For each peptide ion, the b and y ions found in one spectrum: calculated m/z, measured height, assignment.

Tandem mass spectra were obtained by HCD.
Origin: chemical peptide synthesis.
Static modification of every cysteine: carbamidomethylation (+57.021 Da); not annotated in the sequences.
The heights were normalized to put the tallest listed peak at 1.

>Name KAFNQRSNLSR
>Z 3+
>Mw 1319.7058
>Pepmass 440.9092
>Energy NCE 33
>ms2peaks
175.1190 0.070 y1
262.1510 0.020 y2
375.2350 0.010 y3
430.7385 0.030 y7++
487.7599 0.080 y8++
489.2780 0.010 y4
561.2941 0.420 y9++
576.3100 0.050 y5
596.8127 1.000 y10++
$$$$

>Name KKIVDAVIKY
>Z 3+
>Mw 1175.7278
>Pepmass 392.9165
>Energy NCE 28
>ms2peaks
129.1022 1.000 b2++
182.0812 0.360 y1
212.1337 0.030 y3++
235.1785 0.040 b4++
257.1972 0.060 b2
261.6679 0.160 y4++
292.6920 0.100 b5++
297.1865 0.090 y5++
310.1761 0.540 y2
328.2105 0.070 b6++
354.7000 0.020 y6++
370.2813 0.040 b3
377.7447 0.050 b7++
423.2602 0.790 y3
469.3497 0.080 b4
522.3286 0.320 y4
524.8237 0.050 y9++
584.3766 0.100 b5
593.3657 0.240 y5
655.4138 0.260 b6
708.3926 0.120 y6
754.4822 0.120 b7
867.5662 0.080 b8
$$$$

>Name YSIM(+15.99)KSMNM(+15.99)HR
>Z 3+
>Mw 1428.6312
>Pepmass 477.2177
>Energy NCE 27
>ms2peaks
175.1190 0.080 y1
251.1026 0.200 b2
287.1317 0.020 y4++
312.1779 0.050 y2
396.1680 0.020 y6++
459.2133 0.040 y3
460.2155 0.170 y7++
511.2221 0.010 b4
533.7332 0.440 y8++
573.2562 0.100 y4
590.2752 0.600 y9++
633.7912 1.000 y10++
704.2967 0.060 y5
726.3491 0.020 b6
791.3287 0.160 y6
919.4236 0.080 y7
$$$$

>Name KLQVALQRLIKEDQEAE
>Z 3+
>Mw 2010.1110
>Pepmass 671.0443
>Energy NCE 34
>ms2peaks
148.0604 1.000 y1
219.0975 0.703 y2
242.1863 0.297 b2
348.1401 0.054 y3
370.2449 0.216 b3
469.3133 0.324 b4
476.1987 0.054 y4
525.8428 0.324 b9++
540.3504 0.108 b5
582.3848 0.648 b10++
646.4323 0.081 b11++
653.4344 0.054 b6
710.9536 0.108 b12++
768.4670 0.216 b13++
771.9097 0.081 y13++
781.4930 0.054 b7
821.4440 0.108 y14++
832.4963 0.054 b14++
848.3632 0.081 y7
885.4733 0.189 y15++
897.0176 0.081 b15++
942.0153 0.135 y16++
1050.6782 0.054 b9
1163.7623 0.054 b10
$$$$

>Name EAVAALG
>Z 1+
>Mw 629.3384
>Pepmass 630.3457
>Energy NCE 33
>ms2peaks
189.1234 0.460 y2
201.0870 1.000 b2
260.1605 0.070 y3
300.1554 0.880 b3
331.1976 0.080 y4
371.1925 0.720 b4
430.2660 0.010 y5
442.2296 0.670 b5
555.3137 0.060 b6
$$$$

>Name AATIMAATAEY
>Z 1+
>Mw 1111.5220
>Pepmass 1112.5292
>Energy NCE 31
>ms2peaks
244.1292 1.000 b3
357.2133 0.593 b4
488.2537 0.542 b5
559.2908 0.508 b6
630.3279 0.305 b7
931.4553 0.186 b10
$$$$

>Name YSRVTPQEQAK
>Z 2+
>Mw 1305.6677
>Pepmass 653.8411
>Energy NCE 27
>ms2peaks
218.1499 0.500 y2
607.3198 1.000 b5
700.3624 0.500 y6
961.4738 1.000 b8
1089.5323 0.500 b9
1160.5695 0.500 b10
$$$$

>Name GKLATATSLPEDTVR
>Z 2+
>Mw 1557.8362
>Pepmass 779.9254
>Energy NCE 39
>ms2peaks
175.1190 0.650 y1
186.1237 0.890 b2
274.1874 0.130 y2
299.2078 0.410 b3
370.2449 0.210 b4
375.2350 1.000 y3
471.2926 0.060 b5
490.2620 0.300 y4
542.3297 0.040 b6
619.3046 0.050 y5
643.3774 0.020 b7
716.3574 0.930 y6
829.4414 0.220 y7
916.4734 0.460 y8
1017.5211 0.520 y9
1088.5582 0.490 y10
1189.6060 0.560 y11
1260.6431 0.510 y12
1373.7271 0.180 y13
$$$$